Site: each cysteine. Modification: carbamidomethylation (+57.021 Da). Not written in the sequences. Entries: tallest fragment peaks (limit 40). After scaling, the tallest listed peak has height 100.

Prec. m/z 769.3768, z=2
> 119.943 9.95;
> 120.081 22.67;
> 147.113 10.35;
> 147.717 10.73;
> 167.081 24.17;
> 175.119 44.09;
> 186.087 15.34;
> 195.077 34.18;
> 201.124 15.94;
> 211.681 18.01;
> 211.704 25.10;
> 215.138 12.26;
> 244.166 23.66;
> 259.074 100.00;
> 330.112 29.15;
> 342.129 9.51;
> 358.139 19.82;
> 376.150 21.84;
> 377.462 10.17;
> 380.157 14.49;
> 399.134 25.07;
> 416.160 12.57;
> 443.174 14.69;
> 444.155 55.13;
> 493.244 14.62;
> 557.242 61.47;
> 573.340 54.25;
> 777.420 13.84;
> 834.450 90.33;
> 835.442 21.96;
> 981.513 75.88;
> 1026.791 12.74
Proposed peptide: [Gln->pyro-Glu]-QM[Oxidation]ANLFGGFPTSLR [99%]
Calculated mass: 1536.7395 Da
Backbone bonds with an ion: 8 of 13
Protein match: Hsp20/alpha crystallin family protein (ibpA1, Q0KBR3)
Protein positions: 20-33
Organism: Cupriavidus necator
Precursor neutral mass: 1536.739 Da
Order not fixed by the main ion series: Q1-M2, G8-F9, P10-L13
Assigned peaks: 120.081 = Imm-F; 175.119 = y1; 186.087 = int AN; 195.077 = b2-CH4SO; 201.124 = int SL; 259.074 = b2; 330.112 = b3; 380.157 = b4-CH4SO; 416.160 = a4; 444.155 = b4; 493.244 = b5-CH4SO; 557.242 = b5; 573.340 = y5; 777.420 = y7; 834.450 = y8; 981.513 = y9

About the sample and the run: In terms of species, the sample is from Cupriavidus necator H16. Sample conditions: strain: Re2058/pCB113 (derived from H16); material: promoter pull-down eluate from crude protein extract; medium: mineral salts medium with canola oil and urea; treatment: promoter DNA pull-down. Enzyme used for proteolysis: trypsin. The instrument in this experiment was Q Exactive HF. Processing: isotope clusters collapsed and converted to charge 1; other peaks left as measured.